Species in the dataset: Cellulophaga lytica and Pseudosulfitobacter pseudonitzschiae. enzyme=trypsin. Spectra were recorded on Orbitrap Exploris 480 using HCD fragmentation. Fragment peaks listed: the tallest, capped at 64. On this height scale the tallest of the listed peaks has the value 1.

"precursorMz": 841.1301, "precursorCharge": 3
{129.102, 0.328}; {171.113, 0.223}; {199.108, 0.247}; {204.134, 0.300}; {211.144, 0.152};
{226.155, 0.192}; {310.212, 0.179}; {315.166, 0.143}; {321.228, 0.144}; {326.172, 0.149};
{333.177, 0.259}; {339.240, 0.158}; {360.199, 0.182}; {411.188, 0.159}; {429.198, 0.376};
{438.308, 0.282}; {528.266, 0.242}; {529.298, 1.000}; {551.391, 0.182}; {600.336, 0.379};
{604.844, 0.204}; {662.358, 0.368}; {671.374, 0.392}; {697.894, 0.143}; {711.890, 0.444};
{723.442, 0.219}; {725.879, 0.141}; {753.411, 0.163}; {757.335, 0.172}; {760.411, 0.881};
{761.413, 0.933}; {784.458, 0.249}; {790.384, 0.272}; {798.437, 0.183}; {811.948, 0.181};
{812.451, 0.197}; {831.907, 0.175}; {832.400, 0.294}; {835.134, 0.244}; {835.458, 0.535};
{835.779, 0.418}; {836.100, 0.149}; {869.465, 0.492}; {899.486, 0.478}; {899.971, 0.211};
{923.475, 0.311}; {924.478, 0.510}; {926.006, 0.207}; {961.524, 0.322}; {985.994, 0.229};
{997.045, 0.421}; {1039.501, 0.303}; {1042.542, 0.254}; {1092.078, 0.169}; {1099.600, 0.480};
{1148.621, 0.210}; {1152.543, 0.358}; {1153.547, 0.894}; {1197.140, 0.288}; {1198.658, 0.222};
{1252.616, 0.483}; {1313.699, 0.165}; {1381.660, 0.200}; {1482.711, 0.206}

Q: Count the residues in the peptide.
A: 24 amino acid residues.

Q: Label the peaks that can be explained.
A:
204.13  y(2) +GK
333.18  y(3) +E
529.30  y(5) +PV
600.34  y(6) +A
671.37  y(7) +A
784.46  y(8) +I
899.49  y(9) +D
1099.60  y(11) +TV
1313.70  y(13) +DV
725.88  y(14)++ +H
899.97  y(17)++ +KGY
985.99  y(19)++ +GD
1042.54  y(20)++ +I
1092.08  y(21)++ +V
1148.62  y(22)++ +L
1197.14  y(23)++ +P
226.16  b(2) +KP
339.24  b(3) +L
438.31  b(4) +V
551.39  b(5) +I
723.44  b(7) +GD
604.84  b(11)++
662.36  b(12)++ +D
711.89  b(13)++ +V
811.95  b(15)++ +TV
869.47  b(16)++ +D
926.01  b(17)++ +I
961.52  b(18)++ +A
997.05  b(19)++ +A
129.10  y(1)-H2O
315.17  y(3)-H2O
321.23  b(3)-H2O
211.14  b(4)-NH3++
753.41  b(14)-H2O++
835.46  parent-NH3+++
171.11  int. IG
310.21  int. PLV
326.17  int. PVE
812.45  b(15)++ isotope

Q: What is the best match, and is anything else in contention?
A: KPLVIGDKGYHDVTVDIAAPVEGK
Conf.: 0.99
Probable co-eluting peptide: TPTEVNDYPGFVANR (2+), giving b(2) 199.11, y(3) 360.20, b(4) 429.20, b(5) 528.27, b(7) 757.34, y(7) 760.41, y(8) 923.48, y(10) 1152.54